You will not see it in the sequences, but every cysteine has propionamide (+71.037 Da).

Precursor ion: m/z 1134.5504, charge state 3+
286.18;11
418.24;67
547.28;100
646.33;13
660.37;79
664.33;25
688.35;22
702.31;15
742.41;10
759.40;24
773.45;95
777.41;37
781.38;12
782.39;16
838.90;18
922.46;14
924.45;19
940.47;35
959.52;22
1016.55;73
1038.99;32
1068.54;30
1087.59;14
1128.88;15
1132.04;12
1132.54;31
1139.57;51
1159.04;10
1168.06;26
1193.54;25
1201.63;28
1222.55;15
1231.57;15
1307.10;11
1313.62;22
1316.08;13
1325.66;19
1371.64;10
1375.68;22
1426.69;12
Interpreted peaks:
418.24 → y4
547.28 → y5
660.37 → y6
773.45 → y7
959.52 → y8
1016.55 → y9
1087.59 → y10
1201.63 → y11
1375.68 → y12
688.35 → y12++
781.38 → y13++
838.90 → y14++
1038.99 → y18++
1132.04 → y19++
1231.57 → y21++
286.18 → b3
664.33 → b6
777.41 → b7
940.47 → b8
1068.54 → b9
1139.57 → b10
1325.66 → b11
1426.69 → b12
1159.04 → y20-NH3++
646.33 → b6-H2O
759.40 → b7-H2O
922.46 → b8-H2O
1128.88 → p-NH3+++
1132.54 → y19++ isotope
Assignment: LATYSQLYQAWTEGLDWCNAGWLLEGSVR, secure, 99%
PTMs: only the fixed ones; Molecular formula: C155H225N39O46S; Share of listed intensity explained: 84%; Backbone bonds with an ion: 19 of 28; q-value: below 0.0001; Organism: Homo sapiens; Observed mass: 3400.629 Da; Order not shown by the fragments: L1-T3, Y4-Q6, E13-L15, G26-R29

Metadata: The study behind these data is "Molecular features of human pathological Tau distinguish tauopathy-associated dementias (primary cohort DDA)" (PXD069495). Species of origin: Homo sapiens. Sample details: material: cerebral cortex; clinical group: chronic traumatic encephalopathy; extract: sarkosyl-insoluble fraction. The protein sample was treated with trypsin for digestion. Tandem mass spectra were obtained on timsTOF Pro.